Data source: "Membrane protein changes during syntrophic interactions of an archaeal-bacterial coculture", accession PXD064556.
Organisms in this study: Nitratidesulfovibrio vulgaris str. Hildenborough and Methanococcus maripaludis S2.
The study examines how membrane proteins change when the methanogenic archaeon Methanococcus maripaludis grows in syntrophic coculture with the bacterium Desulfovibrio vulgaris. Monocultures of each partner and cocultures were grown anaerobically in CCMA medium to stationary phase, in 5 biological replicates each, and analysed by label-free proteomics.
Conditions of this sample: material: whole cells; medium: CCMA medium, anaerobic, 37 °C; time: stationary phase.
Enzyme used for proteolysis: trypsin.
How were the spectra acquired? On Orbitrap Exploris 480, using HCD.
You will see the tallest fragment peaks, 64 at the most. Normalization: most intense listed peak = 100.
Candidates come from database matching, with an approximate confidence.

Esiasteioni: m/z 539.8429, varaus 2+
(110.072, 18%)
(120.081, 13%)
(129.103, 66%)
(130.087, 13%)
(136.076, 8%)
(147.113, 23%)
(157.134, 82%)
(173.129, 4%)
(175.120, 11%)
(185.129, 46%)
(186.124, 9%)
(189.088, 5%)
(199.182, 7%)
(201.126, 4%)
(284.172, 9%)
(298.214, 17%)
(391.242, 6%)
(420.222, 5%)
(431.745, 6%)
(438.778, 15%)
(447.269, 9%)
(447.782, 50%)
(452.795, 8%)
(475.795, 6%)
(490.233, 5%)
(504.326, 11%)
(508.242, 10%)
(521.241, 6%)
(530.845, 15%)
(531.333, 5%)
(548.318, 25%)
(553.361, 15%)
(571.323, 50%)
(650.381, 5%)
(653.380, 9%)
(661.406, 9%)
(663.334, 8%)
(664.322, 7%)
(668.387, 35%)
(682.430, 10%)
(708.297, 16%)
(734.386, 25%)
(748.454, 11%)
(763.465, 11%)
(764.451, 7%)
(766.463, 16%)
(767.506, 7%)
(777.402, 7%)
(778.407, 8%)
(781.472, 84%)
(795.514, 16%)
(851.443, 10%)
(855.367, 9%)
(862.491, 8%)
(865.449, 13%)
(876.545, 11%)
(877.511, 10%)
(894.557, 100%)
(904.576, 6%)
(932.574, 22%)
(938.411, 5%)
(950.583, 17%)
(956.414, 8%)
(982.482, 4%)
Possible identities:
#1 AIIIDRLHK [99%]
Mods: none
Calculated monoisotopic mass: 1077.6659 Da
Error: +5.0 ppm
Share of listed intensity explained: 62%
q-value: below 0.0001
Protein: Cobyrinic acid a,c-diamide synthase family protein (DVU_1438, Q72C46)
Neutral mass: 1077.671 Da
Peak identities:
(110.072, 18%) <immonium H>
(120.081, 13%) <unknown>
(129.103, 66%) <y1-H2O>
(130.087, 13%) <y1-NH3>
(136.076, 8%) <unknown>
(147.113, 23%) <y1>
(157.134, 82%) <a2>
(173.129, 4%) <unknown>
(175.120, 11%) <unknown>
(185.129, 46%) <b2>
(186.124, 9%) <unknown>
(189.088, 5%) <unknown>
(199.182, 7%) <unknown>
(201.126, 4%) <unknown>
(284.172, 9%) <y2>
(298.214, 17%) <b3>
(391.242, 6%) <y6++>
(420.222, 5%) <unknown>
(431.745, 6%) <unknown>
(438.778, 15%) <y7-H2O++>
(447.269, 9%) <unknown>
(447.782, 50%) <y7++>
(452.795, 8%) <unknown>
(475.795, 6%) <unknown>
(490.233, 5%) <unknown>
(504.326, 11%) <y8++>
(508.242, 10%) <unknown>
(521.241, 6%) <unknown>
(530.845, 15%) <unknown>
(531.333, 5%) <parent-NH3++>
(548.318, 25%) <unknown>
(553.361, 15%) <y4>
(571.323, 50%) <unknown>
(650.381, 5%) <y5-H2O>
(653.380, 9%) <unknown>
(661.406, 9%) <unknown>
(663.334, 8%) <unknown>
(664.322, 7%) <unknown>
(668.387, 35%) <y5>
(682.430, 10%) <b6>
(708.297, 16%) <unknown>
(734.386, 25%) <unknown>
(748.454, 11%) <unknown>
(763.465, 11%) <y6-H2O>
(764.451, 7%) <y6-NH3>
(766.463, 16%) <unknown>
(767.506, 7%) <unknown>
(777.402, 7%) <unknown>
(778.407, 8%) <unknown>
(781.472, 84%) <y6>
(795.514, 16%) <b7>
(851.443, 10%) <unknown>
(855.367, 9%) <unknown>
(862.491, 8%) <unknown>
(865.449, 13%) <unknown>
(876.545, 11%) <y7-H2O>
(877.511, 10%) <unknown>
(894.557, 100%) <y7>
(904.576, 6%) <a8>
(932.574, 22%) <b8>
(938.411, 5%) <unknown>
(950.583, 17%) <unknown>
(956.414, 8%) <unknown>
(982.482, 4%) <unknown>